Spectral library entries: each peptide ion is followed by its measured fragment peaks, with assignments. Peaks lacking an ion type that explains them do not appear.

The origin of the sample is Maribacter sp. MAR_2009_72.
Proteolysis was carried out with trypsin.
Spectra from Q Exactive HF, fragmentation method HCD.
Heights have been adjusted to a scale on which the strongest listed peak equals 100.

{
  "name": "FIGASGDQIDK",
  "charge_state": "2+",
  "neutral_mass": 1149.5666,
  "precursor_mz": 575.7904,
  "data": [[1003.508, 3, "y10"], [890.418, 71, "y9"], [873.397, 2, "y9-NH3"], [872.405, 2, "b9-NH3"], [833.397, 5, "y8"], [762.359, 16, "y7"], [675.327, 7, "y6"], [503.283, 4, "y4"], [486.257, 3, "y4-NH3"], [388.145, 3, "internal-SGDQ"], [375.222, 4, "y3"], [318.180, 10, "b3"], [262.139, 4, "y2"], [261.160, 14, "b2"], [233.165, 100, "a2"], [171.113, 4, "internal-IG"], [147.113, 4, "y1"], [130.087, 2, "y1-NH3"], [129.102, 9, "y1-H2O"], [120.081, 61, "immonium F"], [86.097, 44, "immonium L/I"], [84.081, 4, "immonium K-NH3"]]
}
Confidence: 0.99